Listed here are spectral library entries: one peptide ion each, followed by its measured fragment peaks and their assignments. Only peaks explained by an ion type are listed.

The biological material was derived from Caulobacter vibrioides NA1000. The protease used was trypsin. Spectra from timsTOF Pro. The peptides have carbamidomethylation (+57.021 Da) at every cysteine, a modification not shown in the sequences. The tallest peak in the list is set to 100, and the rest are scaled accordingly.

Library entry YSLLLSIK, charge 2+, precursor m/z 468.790
- 223.105 : 19 a2
- 260.194 : 9 y2
- 346.172 : 11 b3-18
- 427.293 : 7 internal SLLL
- 460.313 : 25 y4
- 573.398 : 70 y5
- 668.467 : 10 y6-18
- 686.482 : 32 y6
- 773.512 : 100 y7
Match confidence: secure, 99%